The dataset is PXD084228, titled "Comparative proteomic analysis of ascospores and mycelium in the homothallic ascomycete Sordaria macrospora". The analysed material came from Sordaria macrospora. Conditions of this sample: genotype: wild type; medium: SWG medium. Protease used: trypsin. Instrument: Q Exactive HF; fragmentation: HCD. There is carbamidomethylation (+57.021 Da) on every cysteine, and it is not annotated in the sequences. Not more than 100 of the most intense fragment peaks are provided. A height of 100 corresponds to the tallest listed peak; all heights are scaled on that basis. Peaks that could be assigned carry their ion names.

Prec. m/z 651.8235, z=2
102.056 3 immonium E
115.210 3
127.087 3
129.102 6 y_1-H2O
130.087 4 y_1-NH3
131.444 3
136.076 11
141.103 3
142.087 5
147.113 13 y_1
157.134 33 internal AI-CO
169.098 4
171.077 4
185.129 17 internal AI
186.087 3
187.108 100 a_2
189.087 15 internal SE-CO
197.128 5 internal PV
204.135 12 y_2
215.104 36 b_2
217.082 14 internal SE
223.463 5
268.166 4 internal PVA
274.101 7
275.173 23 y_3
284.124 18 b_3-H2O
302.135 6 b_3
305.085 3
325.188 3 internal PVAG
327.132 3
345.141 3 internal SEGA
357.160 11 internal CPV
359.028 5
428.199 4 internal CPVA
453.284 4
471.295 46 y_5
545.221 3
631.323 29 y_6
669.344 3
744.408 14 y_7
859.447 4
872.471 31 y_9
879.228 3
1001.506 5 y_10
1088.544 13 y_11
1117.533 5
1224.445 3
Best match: DVSEGAICPVAGK, 99%
Modified residues: only the fixed ones; Monoisotopic mass: 1301.6286 Da; Mass error: +3.0 ppm; Share of listed intensity explained: 84%; Protein: Uncharacterized protein (SMACR_03617, A0A8S8ZZ68); Position in protein: 141-153; Species: Sordaria macrospora; Observed mass: 1301.632 Da; Residues whose order the peaks leave open: D1-V2, G5-A6, P9-V10